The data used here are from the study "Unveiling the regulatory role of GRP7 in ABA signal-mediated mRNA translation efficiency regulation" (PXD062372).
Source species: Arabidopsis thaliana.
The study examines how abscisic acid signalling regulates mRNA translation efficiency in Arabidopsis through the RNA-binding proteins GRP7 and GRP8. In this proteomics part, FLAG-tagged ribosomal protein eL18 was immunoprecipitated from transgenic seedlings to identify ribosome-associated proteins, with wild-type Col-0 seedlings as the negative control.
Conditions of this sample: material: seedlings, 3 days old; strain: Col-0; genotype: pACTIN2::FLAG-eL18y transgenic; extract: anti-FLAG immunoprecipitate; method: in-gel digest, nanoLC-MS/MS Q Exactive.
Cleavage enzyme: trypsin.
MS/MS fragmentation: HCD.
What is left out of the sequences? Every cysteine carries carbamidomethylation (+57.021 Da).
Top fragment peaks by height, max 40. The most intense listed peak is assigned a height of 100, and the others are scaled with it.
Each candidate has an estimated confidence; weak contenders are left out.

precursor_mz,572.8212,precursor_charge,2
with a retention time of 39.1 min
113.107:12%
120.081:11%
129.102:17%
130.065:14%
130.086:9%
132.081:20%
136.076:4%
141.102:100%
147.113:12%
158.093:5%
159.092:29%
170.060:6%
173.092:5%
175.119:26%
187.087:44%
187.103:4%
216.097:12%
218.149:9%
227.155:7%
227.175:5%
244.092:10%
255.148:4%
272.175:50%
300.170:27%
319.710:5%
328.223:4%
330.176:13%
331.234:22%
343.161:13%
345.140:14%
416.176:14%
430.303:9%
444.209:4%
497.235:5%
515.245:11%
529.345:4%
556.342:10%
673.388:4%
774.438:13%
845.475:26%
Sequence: LWATNEVLAK
Certainty: 0.99
PTMs: none
Calculated monoisotopic mass: 1143.6288 Da
Explained intensity: 44%
Bond coverage: 7 of 9
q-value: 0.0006
Order not fixed by the main ion series: L1-W2, N5-E6
Fragment matches:
mz,ion
147.113,y1
218.149,y2
331.234,y3
430.303,y4
673.388,y6
774.438,y7
845.475,y8
300.170,b2
129.102,y1-H2O
130.086,y1-NH3
272.175,a2
343.161,internal NEV
345.140,internal TNE
416.176,internal ATNE
444.209,internal TNEV
159.092,W immonium